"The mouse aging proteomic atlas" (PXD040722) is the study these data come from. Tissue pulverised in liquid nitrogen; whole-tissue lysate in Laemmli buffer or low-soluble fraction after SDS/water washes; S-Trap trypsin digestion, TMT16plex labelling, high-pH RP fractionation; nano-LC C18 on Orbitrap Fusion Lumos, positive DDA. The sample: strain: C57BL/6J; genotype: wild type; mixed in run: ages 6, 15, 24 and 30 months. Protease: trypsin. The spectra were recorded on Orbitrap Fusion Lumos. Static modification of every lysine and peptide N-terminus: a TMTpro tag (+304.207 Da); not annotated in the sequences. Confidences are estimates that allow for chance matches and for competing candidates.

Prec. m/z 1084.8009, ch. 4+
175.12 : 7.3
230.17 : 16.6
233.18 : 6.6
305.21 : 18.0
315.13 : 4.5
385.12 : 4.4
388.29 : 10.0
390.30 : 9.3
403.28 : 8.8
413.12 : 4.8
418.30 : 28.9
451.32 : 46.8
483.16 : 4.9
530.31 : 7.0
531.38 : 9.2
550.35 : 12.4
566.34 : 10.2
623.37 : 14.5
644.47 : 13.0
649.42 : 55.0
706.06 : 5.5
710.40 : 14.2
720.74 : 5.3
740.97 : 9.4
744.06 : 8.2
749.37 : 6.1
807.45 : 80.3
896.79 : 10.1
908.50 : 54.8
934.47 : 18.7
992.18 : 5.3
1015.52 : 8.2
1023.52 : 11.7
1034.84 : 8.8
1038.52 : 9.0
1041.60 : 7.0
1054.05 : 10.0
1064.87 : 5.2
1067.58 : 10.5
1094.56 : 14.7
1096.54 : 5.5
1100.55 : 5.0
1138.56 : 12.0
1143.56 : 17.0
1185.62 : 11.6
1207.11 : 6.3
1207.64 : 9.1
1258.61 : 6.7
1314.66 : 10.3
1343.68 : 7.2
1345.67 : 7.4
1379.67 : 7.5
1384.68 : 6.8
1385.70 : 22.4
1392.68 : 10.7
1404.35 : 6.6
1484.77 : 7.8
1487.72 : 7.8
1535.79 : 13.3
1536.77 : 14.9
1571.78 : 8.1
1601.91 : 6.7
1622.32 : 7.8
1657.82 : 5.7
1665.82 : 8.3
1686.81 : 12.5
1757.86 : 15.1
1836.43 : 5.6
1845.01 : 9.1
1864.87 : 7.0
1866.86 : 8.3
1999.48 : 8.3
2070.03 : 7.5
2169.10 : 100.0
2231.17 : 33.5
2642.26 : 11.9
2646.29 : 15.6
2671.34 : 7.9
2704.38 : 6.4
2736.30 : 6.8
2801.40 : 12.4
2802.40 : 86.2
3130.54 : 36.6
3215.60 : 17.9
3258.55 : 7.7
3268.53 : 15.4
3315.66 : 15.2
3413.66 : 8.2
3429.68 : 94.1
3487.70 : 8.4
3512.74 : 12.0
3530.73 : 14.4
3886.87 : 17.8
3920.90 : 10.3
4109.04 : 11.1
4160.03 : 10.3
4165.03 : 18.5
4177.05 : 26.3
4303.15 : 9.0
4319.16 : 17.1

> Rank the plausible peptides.
ILISLATGNREEGGENRDQAQEDAQEIADTPSGDK
ID confidence: 99%
Alternatives: nothing close

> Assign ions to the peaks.
305.21 whole tag | 315.13 int. DQA | 390.30 a1 | 418.30 b1 | 451.32 y1 | 531.38 b2 | 566.34 y2 | 623.37 y3 | 644.47 b3 | 710.40 y4 | 744.06 b18^3+ | 807.45 y5 | 908.50 y6 | 934.47 b23^3+ | 1023.52 y7 | 1094.56 y8 | 1143.56 b29^3+ | 1207.64 y9 | 1343.68 b22^2+ | 1392.68 b23-17^2+ | 1535.79 y12 | 1601.91 b12 | 1845.01 b15 | 2801.40 b23